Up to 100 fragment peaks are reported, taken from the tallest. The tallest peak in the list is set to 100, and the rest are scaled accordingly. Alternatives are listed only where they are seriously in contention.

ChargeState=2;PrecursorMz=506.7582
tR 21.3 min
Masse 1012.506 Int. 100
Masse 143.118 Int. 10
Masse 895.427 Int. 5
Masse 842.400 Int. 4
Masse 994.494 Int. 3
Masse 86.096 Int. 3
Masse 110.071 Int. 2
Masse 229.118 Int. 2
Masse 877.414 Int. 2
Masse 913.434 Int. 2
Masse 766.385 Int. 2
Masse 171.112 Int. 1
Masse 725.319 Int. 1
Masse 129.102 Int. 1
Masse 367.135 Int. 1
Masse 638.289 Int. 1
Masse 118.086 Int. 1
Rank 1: GIDNHTKEV
Estimated confidence: 98%
Could also be: none
Formula: C42H69N13O16
Calculated mass: 1011.4985 Da
Error: +3.3 ppm
Share of listed intensity explained: 95%
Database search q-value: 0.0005
From protein: Serine/threonine-protein kinase 25 (STK25, O00506)
Protein positions: 37-45
Residues the ladder does not order: G1-I2, D3-T6
Peak labels: {"imm(L/I)": 86.096, "imm(H)": 110.071, "y1": 118.086, "a2": 143.118, "b2": 171.112, "y2-H2O": 229.118, "internal-DNH": 367.135, "b6": 638.289, "b7": 766.385, "y7": 842.400, "b8-H2O": 877.414, "b8": 895.427, "p": 1012.506}

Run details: The sample material stems from Homo sapiens. The samples were not digested with a protease. Analysis was carried out on Orbitrap Fusion.